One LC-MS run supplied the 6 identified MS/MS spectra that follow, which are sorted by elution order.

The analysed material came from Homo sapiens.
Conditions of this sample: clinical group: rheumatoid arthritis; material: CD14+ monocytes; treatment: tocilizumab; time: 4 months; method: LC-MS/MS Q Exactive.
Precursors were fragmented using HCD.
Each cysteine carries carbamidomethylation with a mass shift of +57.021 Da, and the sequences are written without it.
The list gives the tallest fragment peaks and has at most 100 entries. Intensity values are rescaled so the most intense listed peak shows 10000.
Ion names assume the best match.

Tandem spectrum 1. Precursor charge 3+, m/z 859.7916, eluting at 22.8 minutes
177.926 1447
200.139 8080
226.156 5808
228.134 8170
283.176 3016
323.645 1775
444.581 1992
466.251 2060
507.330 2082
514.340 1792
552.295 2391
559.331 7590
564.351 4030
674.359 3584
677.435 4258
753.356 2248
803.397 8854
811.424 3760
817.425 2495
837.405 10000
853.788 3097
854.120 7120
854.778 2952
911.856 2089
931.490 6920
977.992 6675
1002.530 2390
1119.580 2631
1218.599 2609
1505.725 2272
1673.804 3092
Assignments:
m/z 559.331: y(5)
m/z 674.359: y(6) +D
m/z 803.397: y(7) +E
m/z 931.490: y(8) +K
m/z 466.251: y(8) 2+
m/z 1002.530: y(9) +A
m/z 552.295: y(10) 2+ +T
m/z 1218.599: y(11) +D
m/z 1505.725: y(14) +GTE
m/z 753.356: y(14) 2+
m/z 1673.804: y(16) +PA
m/z 837.405: y(16) 2+
m/z 977.992: y(19) 2+ +PAL
m/z 228.134: b(2) +QV
m/z 200.139: a(2)
m/z 853.788: p-H2O 3+
m/z 854.120: p-NH3 3+
m/z 226.156: int PK
m/z 283.176: int GPK
m/z 507.330: int PKPAL
Best match: QVLGPKPALPAGTEDTAKEDAANRK (confidence 0.90)
Formula: C110H185N33O38
Taxon: Homo sapiens

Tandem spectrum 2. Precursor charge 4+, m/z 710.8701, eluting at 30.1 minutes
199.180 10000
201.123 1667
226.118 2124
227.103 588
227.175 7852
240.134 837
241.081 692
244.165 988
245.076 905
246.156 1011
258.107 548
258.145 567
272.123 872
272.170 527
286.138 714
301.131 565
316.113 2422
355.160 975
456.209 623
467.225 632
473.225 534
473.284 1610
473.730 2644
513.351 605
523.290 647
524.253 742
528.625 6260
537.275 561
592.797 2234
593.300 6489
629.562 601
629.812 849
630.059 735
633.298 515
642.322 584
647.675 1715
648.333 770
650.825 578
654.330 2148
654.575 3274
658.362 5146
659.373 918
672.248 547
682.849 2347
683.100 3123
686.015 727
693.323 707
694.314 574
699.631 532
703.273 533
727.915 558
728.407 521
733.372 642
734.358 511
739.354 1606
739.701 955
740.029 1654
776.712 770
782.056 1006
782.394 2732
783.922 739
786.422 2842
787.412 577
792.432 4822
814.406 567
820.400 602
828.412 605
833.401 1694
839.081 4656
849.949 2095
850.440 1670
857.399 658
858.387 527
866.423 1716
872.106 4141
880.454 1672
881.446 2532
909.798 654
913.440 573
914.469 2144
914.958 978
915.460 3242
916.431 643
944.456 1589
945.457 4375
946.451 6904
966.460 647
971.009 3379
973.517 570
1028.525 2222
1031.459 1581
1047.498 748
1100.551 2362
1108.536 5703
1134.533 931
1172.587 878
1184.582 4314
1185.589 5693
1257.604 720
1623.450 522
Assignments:
m/z 246.156: y(2) +AR
m/z 473.284: y(4) +NL
m/z 658.362: y(6) +GQ
m/z 786.422: y(7) +Q
m/z 915.460: y(8) +E
m/z 727.915: y(13) 2+
m/z 792.432: y(14) 2+ +E
m/z 528.625: y(14) 3+
m/z 849.949: y(15) 2+ +D
m/z 914.469: y(16) 2+ +E
m/z 971.009: y(17) 2+ +L
m/z 647.675: y(17) 3+
m/z 1028.525: y(18) 2+ +D
m/z 686.015: y(18) 3+
m/z 1108.536: y(19) 2+ +C
m/z 739.354: y(19) 3+
m/z 1172.587: y(20) 2+ +K
m/z 782.056: y(20) 3+
m/z 839.081: y(22) 3+ +GN
m/z 629.562: y(22) 4+
m/z 872.106: y(23) 3+ +V
m/z 654.330: y(23) 4+
m/z 909.798: y(24) 3+ +L
m/z 227.175: b(2) +IL
m/z 1257.604: b(11)
m/z 1184.582: b(21) 2+
m/z 783.922: y(14)-NH3 2+
m/z 199.180: a(2)
m/z 240.134: int KE-H2O
m/z 245.076: int ED
m/z 258.107: int EQ
m/z 258.145: int KE
m/z 629.812: y(22) 4+ iso1
m/z 630.059: y(22) 4+ iso2
m/z 654.575: y(23) 4+ iso1
m/z 782.394: y(20) 3+ iso1
Best match: ILVGNKCDLEDERVVGKEQGQNLAR (confidence 0.99)
Formula: C118H202N38O41S

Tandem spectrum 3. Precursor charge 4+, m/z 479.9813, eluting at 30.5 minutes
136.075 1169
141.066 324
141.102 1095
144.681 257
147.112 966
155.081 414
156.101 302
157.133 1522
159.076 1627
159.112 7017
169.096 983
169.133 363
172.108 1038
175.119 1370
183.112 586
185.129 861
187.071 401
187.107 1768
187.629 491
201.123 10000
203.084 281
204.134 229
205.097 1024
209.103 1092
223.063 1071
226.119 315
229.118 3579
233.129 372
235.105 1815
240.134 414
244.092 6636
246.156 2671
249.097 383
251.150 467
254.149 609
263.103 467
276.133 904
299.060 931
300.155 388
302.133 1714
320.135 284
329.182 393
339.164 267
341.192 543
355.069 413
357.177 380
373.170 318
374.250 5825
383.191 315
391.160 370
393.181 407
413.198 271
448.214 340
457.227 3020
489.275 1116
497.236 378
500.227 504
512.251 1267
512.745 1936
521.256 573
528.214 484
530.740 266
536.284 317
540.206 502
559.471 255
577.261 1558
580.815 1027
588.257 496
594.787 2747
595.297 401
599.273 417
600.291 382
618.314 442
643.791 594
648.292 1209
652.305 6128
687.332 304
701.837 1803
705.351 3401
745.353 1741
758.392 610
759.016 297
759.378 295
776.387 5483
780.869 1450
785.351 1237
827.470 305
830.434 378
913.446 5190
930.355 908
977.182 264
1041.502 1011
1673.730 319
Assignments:
m/z 147.112: y(1) +K
m/z 374.250: y(3) +AR
m/z 187.629: y(3) 2+
m/z 489.275: y(4) +D
m/z 618.314: y(5) +E
m/z 705.351: y(6) +S
m/z 776.387: y(7) +A
m/z 913.446: y(8) +H
m/z 457.227: y(8) 2+
m/z 1041.502: y(9) +Q
m/z 521.256: y(9) 2+
m/z 594.787: y(10) 2+ +F
m/z 652.305: y(11) 2+ +D
m/z 701.837: y(12) 2+ +V
m/z 745.353: y(13) 2+ +S
m/z 497.236: y(13) 3+
m/z 780.869: y(14) 2+ +A
m/z 244.092: b(3) +GAD
m/z 357.177: b(4) +L
m/z 512.251: y(9)-H2O 2+
m/z 512.745: y(9)-NH3 2+
m/z 643.791: y(11)-NH3 2+
m/z 339.164: b(4)-H2O
m/z 329.182: a(4)
m/z 141.066: int AS-H2O
m/z 157.133: int LA-CO
m/z 159.076: int AS
m/z 159.112: int SV-CO
m/z 169.096: int SV-H2O
m/z 185.129: int LA
m/z 187.071: int AD
m/z 187.107: int SV
m/z 201.123: int DL-CO
m/z 209.103: int HA
m/z 229.118: int DL
m/z 235.105: int DF-CO
m/z 263.103: int DF
m/z 276.133: int FQ
m/z 300.155: int ADL
m/z 302.133: int SVD
m/z 373.170: int ASVD
m/z 391.160: int DFQ
Best match: GADLASVDFQHASEDARK (confidence 0.99)
Formula: C80H125N25O30
Taxon: Homo sapiens

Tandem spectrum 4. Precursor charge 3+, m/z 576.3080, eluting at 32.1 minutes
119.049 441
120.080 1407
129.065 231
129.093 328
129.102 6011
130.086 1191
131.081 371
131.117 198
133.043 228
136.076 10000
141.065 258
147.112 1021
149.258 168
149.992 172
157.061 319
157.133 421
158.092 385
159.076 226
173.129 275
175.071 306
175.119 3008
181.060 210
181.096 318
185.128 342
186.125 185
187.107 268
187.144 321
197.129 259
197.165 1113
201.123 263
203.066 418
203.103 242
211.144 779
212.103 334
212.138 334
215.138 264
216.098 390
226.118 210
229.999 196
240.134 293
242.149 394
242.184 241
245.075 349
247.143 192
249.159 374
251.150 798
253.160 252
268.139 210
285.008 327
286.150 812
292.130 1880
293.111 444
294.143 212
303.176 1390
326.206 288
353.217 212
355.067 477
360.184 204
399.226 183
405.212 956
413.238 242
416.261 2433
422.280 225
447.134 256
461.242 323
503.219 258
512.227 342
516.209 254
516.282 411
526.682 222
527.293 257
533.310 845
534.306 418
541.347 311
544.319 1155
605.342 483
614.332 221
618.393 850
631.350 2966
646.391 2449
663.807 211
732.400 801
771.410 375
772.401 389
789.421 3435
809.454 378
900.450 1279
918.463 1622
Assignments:
m/z 175.119: y(1) +R
m/z 303.176: y(2) +Q
m/z 416.261: y(3) +I
m/z 544.319: y(4) +Q
m/z 631.350: y(5) +S
m/z 732.400: y(6) +T
m/z 789.421: y(7) +G
m/z 918.463: y(8) +E
m/z 242.184: b(2) +KI
m/z 533.310: b(4) +YQ
m/z 646.391: b(5) +I
m/z 809.454: b(6) +Y
m/z 158.092: y(1)-NH3
m/z 286.150: y(2)-NH3
m/z 527.293: y(4)-NH3
m/z 771.410: y(7)-H2O
m/z 772.401: y(7)-NH3
m/z 900.450: y(8)-H2O
m/z 516.282: b(4)-NH3
m/z 461.242: b(7)-NH3 2+
m/z 618.393: a(5)
m/z 131.081: int GT-CO
m/z 141.065: int GT-H2O
m/z 159.076: int GT
m/z 216.098: int SQ
m/z 242.149: int QI
m/z 292.130: int YQ
m/z 293.111: int YE
m/z 405.212: int IYQ
m/z 136.076: Y immonium
Best match: KIYQIYEGTSQIQR (confidence 0.99)
Formula: C77H123N21O24
Taxon: Homo sapiens

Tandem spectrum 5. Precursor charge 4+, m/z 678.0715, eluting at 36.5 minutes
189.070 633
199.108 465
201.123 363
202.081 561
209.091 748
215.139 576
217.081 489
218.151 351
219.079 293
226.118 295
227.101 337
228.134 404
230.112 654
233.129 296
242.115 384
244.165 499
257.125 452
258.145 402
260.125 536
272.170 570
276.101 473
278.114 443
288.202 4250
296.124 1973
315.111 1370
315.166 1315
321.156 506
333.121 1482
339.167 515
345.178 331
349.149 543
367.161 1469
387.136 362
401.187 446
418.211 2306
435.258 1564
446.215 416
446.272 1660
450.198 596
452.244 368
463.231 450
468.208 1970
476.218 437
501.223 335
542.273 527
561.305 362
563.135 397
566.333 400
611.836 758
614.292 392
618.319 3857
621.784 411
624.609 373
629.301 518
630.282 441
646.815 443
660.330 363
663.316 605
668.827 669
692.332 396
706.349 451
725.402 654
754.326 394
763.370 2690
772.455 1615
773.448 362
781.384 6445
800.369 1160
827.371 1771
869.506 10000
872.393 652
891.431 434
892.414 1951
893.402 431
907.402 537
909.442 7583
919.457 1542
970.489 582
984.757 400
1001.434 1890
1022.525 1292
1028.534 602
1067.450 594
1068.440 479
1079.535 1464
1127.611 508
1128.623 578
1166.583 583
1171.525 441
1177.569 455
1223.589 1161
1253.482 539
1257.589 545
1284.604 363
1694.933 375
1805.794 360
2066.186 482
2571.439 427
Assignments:
m/z 288.202: y(2) +LR
m/z 446.272: y(4) +AS
m/z 561.305: y(5) +D
m/z 618.319: y(6) +G
m/z 781.384: y(7) +Y
m/z 909.442: y(8) +Q
m/z 1022.525: y(9) +I
m/z 1079.535: y(10) +G
m/z 1166.583: y(11) +S
m/z 1223.589: y(12) +G
m/z 763.370: y(7)-H2O
m/z 891.431: y(8)-H2O
m/z 892.414: y(8)-NH3
m/z 446.215: y(8)-H2O 2+
m/z 668.827: y(13)-H2O 2+
m/z 226.118: b(2)-H2O
m/z 227.101: b(2)-NH3
m/z 202.081: int GSG
m/z 258.145: int SGI
m/z 276.101: int MGS
m/z 315.166: int GSGI
m/z 333.121: int MGSG
m/z 349.149: int QYG
Best match: N[Deamidated]KIDSGELDPERMGSGIQYGDASLR (confidence 0.85)
Formula: C112H181N33O43S
Taxon: Homo sapiens

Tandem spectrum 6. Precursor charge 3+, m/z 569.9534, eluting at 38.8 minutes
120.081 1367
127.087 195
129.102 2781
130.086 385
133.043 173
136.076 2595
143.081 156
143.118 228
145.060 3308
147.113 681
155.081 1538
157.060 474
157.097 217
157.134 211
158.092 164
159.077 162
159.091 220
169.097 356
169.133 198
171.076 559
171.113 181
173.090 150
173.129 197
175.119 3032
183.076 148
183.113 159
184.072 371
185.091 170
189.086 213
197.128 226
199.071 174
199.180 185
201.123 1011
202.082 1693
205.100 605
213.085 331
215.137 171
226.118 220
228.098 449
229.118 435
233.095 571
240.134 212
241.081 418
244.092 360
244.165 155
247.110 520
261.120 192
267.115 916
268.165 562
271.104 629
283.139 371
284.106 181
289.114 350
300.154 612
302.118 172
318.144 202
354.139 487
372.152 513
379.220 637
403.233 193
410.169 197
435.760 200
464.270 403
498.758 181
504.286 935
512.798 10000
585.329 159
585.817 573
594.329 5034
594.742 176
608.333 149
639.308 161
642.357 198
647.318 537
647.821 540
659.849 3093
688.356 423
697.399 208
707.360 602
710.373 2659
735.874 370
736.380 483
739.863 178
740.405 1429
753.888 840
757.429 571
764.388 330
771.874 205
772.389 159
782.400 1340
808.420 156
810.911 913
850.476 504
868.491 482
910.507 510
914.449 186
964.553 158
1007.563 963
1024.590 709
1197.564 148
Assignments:
m/z 175.119: y(1) +R
m/z 757.429: y(6)
m/z 379.220: y(6) 2+
m/z 435.760: y(7) 2+ +L
m/z 464.270: y(8) 2+ +G
m/z 1024.590: y(9) +P
m/z 512.798: y(9) 2+
m/z 594.329: y(10) 2+ +Y
m/z 659.849: y(11) 2+ +M
m/z 710.373: y(12) 2+ +T
m/z 753.888: y(13) 2+ +S
m/z 782.400: y(14) 2+ +G
m/z 810.911: y(15) 2+ +G
m/z 145.060: b(2) +SG
m/z 202.082: b(3) +G
m/z 289.114: b(4) +S
m/z 158.092: y(1)-NH3
m/z 740.405: y(6)-NH3
m/z 910.507: y(8)-NH3
m/z 1007.563: y(9)-NH3
m/z 504.286: y(9)-NH3 2+
m/z 585.329: y(10)-H2O 2+
m/z 585.817: y(10)-NH3 2+
m/z 184.072: b(3)-H2O
m/z 271.104: b(4)-H2O
m/z 372.152: b(5)-H2O
m/z 261.120: a(4)
m/z 127.087: int PG-CO
m/z 143.118: int GL-CO
m/z 155.081: int PG
m/z 157.097: int PS-CO
m/z 171.076: int ST-H2O
m/z 171.113: int GL
m/z 185.091: int PS
m/z 189.086: int ST
m/z 205.100: int TM-CO
m/z 233.095: int TM
m/z 268.165: int PGL
m/z 318.144: int YPG
m/z 136.076: Y immonium
Best match: SGGSTMYPGLPSRLER (confidence 0.99)
Formula: C72H118N22O24S
Taxon: Homo sapiens